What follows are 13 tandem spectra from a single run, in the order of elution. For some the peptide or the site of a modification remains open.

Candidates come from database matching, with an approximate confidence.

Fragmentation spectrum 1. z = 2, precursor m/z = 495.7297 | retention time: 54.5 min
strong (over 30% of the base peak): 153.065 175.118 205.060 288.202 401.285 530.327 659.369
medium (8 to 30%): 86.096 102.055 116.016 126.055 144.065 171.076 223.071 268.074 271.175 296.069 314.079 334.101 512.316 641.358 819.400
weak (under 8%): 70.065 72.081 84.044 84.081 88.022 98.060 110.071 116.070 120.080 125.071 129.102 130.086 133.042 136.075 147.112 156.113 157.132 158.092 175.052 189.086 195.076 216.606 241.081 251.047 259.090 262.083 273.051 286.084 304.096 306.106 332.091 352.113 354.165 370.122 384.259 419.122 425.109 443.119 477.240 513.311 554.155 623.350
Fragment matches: [(84.044, "Imm-E-H2O"), (86.096, "Imm-L/I"), (102.055, "Imm-E"), (133.042, "Imm-C(cam)"), (144.065, "a1"), (158.092, "y1-NH3"), (175.118, "y1"), (241.081, "int(EE-H2O)"), (259.090, "int(EE)"), (271.175, "y2-NH3"), (288.202, "y2"), (304.096, "a2"), (314.079, "b2-H2O"), (332.091, "b2"), (384.259, "y3-NH3"), (401.285, "y3"), (419.122, "int(C(cam)EE)"), (443.119, "b3-H2O"), (512.316, "y4-H2O"), (530.327, "y4"), (641.358, "y5-H2O"), (659.369, "y5"), (819.400, "y6")]
Top hit: (ac)-EC(cam)EEIIR
Probability: 90%
Chemical formula: C40H67N11O16S; Error: -4.0 ppm; Source protein: Fibrinogen beta chain (FGB, P02675); Observed mass: 989.445 Da

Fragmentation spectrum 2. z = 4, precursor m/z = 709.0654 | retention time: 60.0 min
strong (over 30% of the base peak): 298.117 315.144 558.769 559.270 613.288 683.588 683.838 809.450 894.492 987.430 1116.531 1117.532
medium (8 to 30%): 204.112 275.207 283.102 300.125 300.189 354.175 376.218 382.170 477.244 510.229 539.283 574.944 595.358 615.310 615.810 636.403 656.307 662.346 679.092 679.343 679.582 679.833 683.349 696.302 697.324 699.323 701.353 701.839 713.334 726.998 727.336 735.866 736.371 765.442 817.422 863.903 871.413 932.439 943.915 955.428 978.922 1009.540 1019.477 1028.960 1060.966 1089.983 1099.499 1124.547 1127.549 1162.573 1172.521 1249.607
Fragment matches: [(298.117, "b2-NH3"), (315.144, "b2"), (376.218, "y3"), (539.283, "y4"), (696.302, "b6-NH3"), (697.324, "y11++"), (713.334, "b6"), (863.903, "y14++"), (943.915, "y15++"), (955.428, "y16-CH4SO++"), (978.922, "y16-NH3++"), (987.430, "y16++"), (1028.960, "y17-CH4SO++"), (1060.966, "y17++"), (1127.549, "y9")]
Top hit: WQQGNVFSC(cam)SVM(ox)HEALH(ox)NHYTQK
Probability: 20%
Could also be: WQQGNVFSC(cam)SVM(ox)HEALHNH(ox)YTQK, 20%
These differ only in where the modification sits.
Observed mass: 2832.232 Da

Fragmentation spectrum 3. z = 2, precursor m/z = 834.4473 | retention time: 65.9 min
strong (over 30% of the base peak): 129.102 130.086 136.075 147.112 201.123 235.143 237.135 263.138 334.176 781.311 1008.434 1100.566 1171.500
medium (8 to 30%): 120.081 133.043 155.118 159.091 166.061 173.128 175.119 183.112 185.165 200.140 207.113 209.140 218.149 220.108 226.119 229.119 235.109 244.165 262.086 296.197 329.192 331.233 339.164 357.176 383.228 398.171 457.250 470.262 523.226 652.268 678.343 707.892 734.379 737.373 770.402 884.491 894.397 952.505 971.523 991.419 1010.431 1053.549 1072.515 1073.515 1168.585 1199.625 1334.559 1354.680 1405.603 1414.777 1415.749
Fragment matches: [(120.081, "Imm-F"), (129.102, "y1-H2O"), (130.086, "y1-NH3"), (147.112, "y1"), (173.128, "a2"), (183.112, "b2-H2O"), (201.123, "b2"), (296.197, "b3-H2O"), (383.228, "b4-H2O"), (457.250, "b9-H2O++"), (734.379, "y13++"), (737.373, "y6"), (952.505, "y8"), (1053.549, "y9"), (1168.585, "y10"), (1354.680, "y12")]
Top hit: VTISVDTSKN(deam)QFSLK
Probability: 75%
Could also be: VTISVDTSKNQ(deam)FSLK, 20%
These differ only in where the modification sits.
Observed mass: 1666.880 Da

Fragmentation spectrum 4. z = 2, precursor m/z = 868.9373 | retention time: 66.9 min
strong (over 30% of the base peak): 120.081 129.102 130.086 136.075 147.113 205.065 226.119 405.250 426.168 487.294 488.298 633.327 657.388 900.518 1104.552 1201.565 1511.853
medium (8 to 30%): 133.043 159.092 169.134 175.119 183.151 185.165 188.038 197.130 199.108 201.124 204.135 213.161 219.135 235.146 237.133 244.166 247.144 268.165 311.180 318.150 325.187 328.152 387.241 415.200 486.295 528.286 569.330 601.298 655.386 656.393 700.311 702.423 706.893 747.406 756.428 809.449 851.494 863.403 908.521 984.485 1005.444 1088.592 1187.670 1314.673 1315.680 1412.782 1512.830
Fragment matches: [(133.043, "Imm-C(cam)"), (136.075, "Imm-Y"), (201.124, "y2-H2O"), (219.135, "y2"), (387.241, "b3-H2O"), (405.250, "b3"), (569.330, "y6-CH4SO"), (601.298, "b10++"), (633.327, "y6"), (702.423, "b6"), (1104.552, "b9"), (1314.673, "b11"), (1315.680, "b11 iso1")]
Top hit: KIYPTVNC(cam)QPLGM(ox)IS
Probability: 85%
Chemical formula: C76H125N19O23S2; Error: -2.1 ppm; Source protein: Kininogen-1 (KNG1, P01042); Observed mass: 1735.860 Da; Termini: one end was not made by the enzyme

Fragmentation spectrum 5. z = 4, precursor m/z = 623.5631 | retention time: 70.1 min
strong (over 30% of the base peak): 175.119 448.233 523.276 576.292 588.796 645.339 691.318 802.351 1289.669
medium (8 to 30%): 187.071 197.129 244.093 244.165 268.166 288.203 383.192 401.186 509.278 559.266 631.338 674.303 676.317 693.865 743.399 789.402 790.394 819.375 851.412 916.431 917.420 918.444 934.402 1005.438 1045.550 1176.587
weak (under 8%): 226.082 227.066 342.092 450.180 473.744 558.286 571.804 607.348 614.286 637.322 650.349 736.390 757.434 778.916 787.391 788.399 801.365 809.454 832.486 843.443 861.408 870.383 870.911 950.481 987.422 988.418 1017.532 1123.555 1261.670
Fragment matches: [(175.119, "y1"), (268.166, "int(PVA)"), (288.203, "y2"), (383.192, "int(PVAD)"), (401.186, "y6-H2O++"), (448.233, "y3"), (559.266, "y4-NH3"), (576.292, "y4"), (614.286, "b5"), (691.318, "y5"), (801.365, "y6-H2O"), (802.351, "y6-NH3"), (819.375, "y6"), (934.402, "y7"), (987.422, "y8-H2O"), (988.418, "y8-NH3"), (1005.438, "y8")]
Top hit: FTDHLK(me3)YVMLPVADQDQC(cam)IR
Probability: 35%
Observed mass: 2490.223 Da

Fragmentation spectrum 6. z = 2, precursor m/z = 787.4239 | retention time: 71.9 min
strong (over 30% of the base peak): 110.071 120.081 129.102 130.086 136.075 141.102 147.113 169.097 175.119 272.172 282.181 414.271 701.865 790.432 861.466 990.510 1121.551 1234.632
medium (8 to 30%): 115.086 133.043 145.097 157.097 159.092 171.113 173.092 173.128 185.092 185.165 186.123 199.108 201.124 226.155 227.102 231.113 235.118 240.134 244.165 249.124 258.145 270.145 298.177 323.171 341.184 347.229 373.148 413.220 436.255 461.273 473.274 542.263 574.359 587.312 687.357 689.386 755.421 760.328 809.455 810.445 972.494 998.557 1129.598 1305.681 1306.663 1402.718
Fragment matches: [(120.081, "Imm-F"), (129.102, "y1-H2O"), (130.086, "y1-NH3"), (147.113, "y1"), (157.097, "a2"), (185.092, "b2"), (258.145, "y2-NH3"), (298.177, "b3"), (473.274, "y4"), (587.312, "y5"), (998.557, "y9"), (1129.598, "y10")]
Top hit: SPLFMGK(fo)VVNPTQK
Probability: 75%
Observed mass: 1572.833 Da

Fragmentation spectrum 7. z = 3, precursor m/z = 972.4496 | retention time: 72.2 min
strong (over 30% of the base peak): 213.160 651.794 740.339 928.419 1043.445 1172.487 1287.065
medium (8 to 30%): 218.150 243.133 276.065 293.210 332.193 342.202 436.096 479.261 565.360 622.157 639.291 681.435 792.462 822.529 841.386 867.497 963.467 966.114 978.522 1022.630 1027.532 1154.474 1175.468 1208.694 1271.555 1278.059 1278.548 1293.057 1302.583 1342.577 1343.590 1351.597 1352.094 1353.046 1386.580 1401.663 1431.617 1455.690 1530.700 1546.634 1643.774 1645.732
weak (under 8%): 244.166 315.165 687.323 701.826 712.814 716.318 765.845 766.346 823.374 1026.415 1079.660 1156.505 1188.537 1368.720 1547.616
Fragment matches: [(213.160, "b2"), (218.150, "y2"), (243.133, "int(LE)"), (276.065, "int(C(cam)D)"), (315.165, "y3-NH3"), (332.193, "y3"), (342.202, "b3"), (436.096, "int(C(cam)C(cam)D)"), (479.261, "y4"), (639.291, "y5"), (740.339, "y6"), (823.374, "y7-H2O"), (841.386, "y7"), (928.419, "y8"), (1026.415, "y9-NH3"), (1043.445, "y9"), (1154.474, "y10-H2O"), (1172.487, "y10"), (1188.537, "y20++"), (1271.555, "y11"), (1343.590, "y23-NH3++"), (1352.094, "y23++"), (1386.580, "y12")]
Top hit: VLEPTLK(me3)SLGEC(cam)C(cam)DVEDSTTC(cam)FNAK
Probability: 80%
Observed mass: 2914.327 Da

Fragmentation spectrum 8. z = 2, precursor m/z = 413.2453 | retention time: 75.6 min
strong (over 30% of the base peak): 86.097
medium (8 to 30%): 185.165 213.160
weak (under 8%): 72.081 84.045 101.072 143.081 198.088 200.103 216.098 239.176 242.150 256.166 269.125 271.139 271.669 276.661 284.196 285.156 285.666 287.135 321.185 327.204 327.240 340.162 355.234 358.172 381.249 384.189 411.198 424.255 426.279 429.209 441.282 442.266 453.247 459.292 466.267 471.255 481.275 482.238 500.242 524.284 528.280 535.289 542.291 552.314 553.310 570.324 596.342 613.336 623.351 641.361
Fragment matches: no ion series assigned
Top hit: none found
Observed mass: 824.476 Da

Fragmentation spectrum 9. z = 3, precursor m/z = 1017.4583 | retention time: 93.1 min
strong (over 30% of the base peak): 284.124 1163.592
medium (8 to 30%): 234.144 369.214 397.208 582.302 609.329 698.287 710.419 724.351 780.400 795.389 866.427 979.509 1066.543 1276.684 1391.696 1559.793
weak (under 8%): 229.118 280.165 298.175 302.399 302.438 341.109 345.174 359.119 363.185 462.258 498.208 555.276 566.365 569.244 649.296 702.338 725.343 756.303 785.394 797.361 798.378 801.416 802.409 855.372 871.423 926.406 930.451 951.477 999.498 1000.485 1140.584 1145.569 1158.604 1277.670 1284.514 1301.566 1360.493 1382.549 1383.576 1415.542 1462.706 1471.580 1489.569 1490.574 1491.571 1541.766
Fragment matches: [(798.378, "y8")]
Top hit: EGGTHQQLM(ox)EKKGC(cam)YWAMVQAPADAPE as its M+2 isotope
Probability: 20%
Could also be: EGGTHQQLMEKKGC(cam)YWAM(ox)VQAPADAPE as its M+2 isotope, 15%; EGGTHQQLM(ox)EKKGC(cam)YWAMVQ(deam)APADAPE as its M+1 isotope, 5%
Observed mass: 3049.353 Da (M+2 peak)

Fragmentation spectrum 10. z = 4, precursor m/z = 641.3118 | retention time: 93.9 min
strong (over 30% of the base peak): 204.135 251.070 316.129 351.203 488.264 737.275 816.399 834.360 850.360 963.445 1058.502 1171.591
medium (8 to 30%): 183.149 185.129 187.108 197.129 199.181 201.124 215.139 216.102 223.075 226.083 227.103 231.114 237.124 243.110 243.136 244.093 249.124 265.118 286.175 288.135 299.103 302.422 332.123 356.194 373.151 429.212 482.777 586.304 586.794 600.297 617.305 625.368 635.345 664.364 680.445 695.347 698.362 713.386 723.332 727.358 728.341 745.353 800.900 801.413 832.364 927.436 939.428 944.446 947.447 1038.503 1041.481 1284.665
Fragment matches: [(187.108, "y2-NH3"), (204.135, "y2"), (215.139, "int(EL-CO)"), (223.075, "a2"), (243.110, "int(NQ)"), (243.136, "int(EL)"), (249.124, "y6+++"), (251.070, "b2"), (288.135, "int(WE-CO)"), (316.129, "int(WE)"), (351.203, "y3"), (356.194, "int(LNQ)"), (429.212, "int(IWE)"), (488.264, "y4"), (586.304, "y10++"), (617.305, "y5"), (698.362, "y12-H2O++"), (727.358, "y6-H2O"), (728.341, "y6-NH3"), (737.275, "b7"), (745.353, "y6"), (800.900, "b14-H2O++"), (816.399, "y7"), (832.364, "b8-H2O"), (850.360, "b8"), (927.436, "y8-NH3"), (944.446, "y8"), (963.445, "b9"), (1041.481, "y9-NH3"), (1058.502, "y9"), (1171.591, "y10"), (1284.665, "y11")]
Top hit: SM(diox)GGKEDLIWELLNQAQEHFGK
Probability: 85%
Chemical formula: C112H172N30O37S; Error: -1.5 ppm; Source protein: Serotransferrin (TF, P02787); Observed mass: 2561.218 Da

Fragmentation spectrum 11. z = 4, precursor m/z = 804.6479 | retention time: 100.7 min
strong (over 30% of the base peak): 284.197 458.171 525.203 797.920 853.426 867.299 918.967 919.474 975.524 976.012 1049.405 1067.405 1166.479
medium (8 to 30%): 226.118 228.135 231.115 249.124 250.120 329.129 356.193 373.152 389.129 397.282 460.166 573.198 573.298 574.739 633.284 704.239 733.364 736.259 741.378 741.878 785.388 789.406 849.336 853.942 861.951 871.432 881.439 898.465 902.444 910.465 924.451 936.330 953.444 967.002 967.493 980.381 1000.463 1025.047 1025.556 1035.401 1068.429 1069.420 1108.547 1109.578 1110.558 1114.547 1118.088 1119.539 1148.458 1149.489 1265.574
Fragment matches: [(228.135, "int(LN)"), (329.129, "int(PC(cam)A)"), (356.193, "int(LNQ)"), (389.129, "b3"), (458.171, "int(PC(cam)AE)"), (460.166, "b4"), (573.198, "int(PC(cam)AED)"), (573.298, "y5"), (704.239, "b6"), (733.364, "y12-NH3++"), (736.259, "int(PC(cam)AEDY)"), (741.878, "y12++"), (789.406, "y13-H2O++"), (853.426, "y14-H2O++"), (853.942, "y14-NH3++"), (867.299, "b7"), (910.465, "y15-H2O++"), (919.474, "y15++"), (967.002, "y16-H2O++"), (967.493, "y16-NH3++"), (976.012, "y16++"), (980.381, "b8"), (1025.556, "y17++"), (1049.405, "b9-H2O"), (1067.405, "b9"), (1109.578, "y19-H2O++"), (1110.558, "y9"), (1148.458, "b10-H2O"), (1166.479, "b10"), (1265.574, "b11")]
Top hit: MPC(cam)AEDYLSVVLNQLC(cam)VLHEK(ac)TPVSDR
Probability: 35%
Observed mass: 3214.562 Da

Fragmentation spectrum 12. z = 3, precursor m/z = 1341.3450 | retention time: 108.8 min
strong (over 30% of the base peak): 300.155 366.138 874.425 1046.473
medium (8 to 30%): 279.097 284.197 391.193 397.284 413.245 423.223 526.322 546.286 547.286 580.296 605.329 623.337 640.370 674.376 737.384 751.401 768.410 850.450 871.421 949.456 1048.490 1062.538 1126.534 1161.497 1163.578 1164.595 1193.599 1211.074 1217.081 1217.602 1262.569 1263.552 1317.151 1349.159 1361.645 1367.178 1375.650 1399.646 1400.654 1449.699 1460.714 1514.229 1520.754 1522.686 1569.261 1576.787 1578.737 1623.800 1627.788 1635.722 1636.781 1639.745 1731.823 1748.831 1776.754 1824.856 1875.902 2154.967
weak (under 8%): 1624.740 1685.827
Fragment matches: [(300.155, "b3"), (391.193, "y3"), (413.245, "b4"), (526.322, "b5"), (547.286, "y5"), (623.337, "b6-NH3"), (640.370, "b6"), (751.401, "b7-NH3"), (768.410, "b7"), (850.450, "b8-NH3"), (874.425, "y8"), (1046.473, "y10"), (1161.497, "y11"), (1193.599, "b11-H2O"), (1262.569, "y12"), (1375.650, "y13"), (1449.699, "y27++"), (1514.229, "y28++"), (1522.686, "y14"), (1569.261, "y29-H2O++"), (1627.788, "y30++"), (1635.722, "y15"), (1731.823, "y16-NH3"), (1748.831, "y16")]
Top hit: GIEILNQVQESLPELSN(deam)HASILIM(ox)LTDGDPTEGVTDR
Probability: 40%
Could also be: GIEILNQVQESLPELSNHASILIM(ox)LTDGDPTEGVTDR as its M+1 isotope, 15%
Either deamidation, or the instrument picked a heavier isotope.
Observed mass: 4021.013 Da

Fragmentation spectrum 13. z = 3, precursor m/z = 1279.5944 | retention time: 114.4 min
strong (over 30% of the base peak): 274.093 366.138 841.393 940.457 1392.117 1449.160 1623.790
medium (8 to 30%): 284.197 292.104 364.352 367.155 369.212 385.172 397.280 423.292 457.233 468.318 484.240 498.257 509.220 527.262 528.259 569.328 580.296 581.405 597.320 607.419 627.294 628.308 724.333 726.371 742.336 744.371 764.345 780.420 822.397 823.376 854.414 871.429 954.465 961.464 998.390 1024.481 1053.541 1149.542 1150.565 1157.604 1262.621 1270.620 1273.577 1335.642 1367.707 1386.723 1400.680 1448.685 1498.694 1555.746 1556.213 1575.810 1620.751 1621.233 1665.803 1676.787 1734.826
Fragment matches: no ion series assigned
Top hit: not identified
Observed mass: 3835.761 Da

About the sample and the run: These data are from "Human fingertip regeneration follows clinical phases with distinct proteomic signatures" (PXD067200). The origin of the sample is Homo sapiens. The sample: material: wound fluid; clinical group: fingertip amputation wound; treatment: silicone finger cap. Digest: trypsin. Spectra were acquired on Q Exactive HF.